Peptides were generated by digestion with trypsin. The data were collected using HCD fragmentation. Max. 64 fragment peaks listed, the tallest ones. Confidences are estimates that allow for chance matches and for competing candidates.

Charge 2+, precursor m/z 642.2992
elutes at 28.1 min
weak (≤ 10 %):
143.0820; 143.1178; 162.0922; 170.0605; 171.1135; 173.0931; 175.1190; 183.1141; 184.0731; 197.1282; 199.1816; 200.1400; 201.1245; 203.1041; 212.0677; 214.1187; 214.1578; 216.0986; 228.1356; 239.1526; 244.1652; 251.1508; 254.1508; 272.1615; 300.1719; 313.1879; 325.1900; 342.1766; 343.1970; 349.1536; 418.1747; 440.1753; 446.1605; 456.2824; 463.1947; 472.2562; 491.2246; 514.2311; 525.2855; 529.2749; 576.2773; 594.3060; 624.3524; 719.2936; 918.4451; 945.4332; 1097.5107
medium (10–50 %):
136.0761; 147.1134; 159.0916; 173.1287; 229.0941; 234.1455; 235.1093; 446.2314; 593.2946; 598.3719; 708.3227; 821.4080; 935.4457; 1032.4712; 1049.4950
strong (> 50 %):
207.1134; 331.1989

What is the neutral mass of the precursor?
Evaluating 2 × (m/z − 1.00728) gives 1282.584 Da.

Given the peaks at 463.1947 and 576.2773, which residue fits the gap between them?
The gap comes to 113.0826. The residue that fits is leucine or isoleucine (L/I), residue mass 113.0841.

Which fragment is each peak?
147.1134 -> y1+; 234.1455 -> y2+; 331.1989 -> y3+; 593.2946 -> y5+; 708.3227 -> y6+; 821.4080 -> y7+; 935.4457 -> y8+; 1049.4950 -> y9+; 235.1093 -> b2+; 349.1536 -> b3+; 463.1947 -> b4+; 576.2773 -> b5+; 313.1879 -> y3-H2O+; 1032.4712 -> y9-NH3+; 207.1134 -> a2+; 200.1400 -> int NL-CO; 228.1356 -> int NL; 229.0941 -> int NN; 342.1766 -> int NNL

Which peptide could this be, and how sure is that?
1) SFNNLDFDPSK	99%

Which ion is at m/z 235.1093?
What appears at m/z 235.1093 is b2+, namely the first 2 residues (SF), charge 1+.

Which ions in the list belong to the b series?
b2, b3, b4 and b5.

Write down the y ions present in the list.
y1, y2, y3, y5, y6, y7, y8 and y9.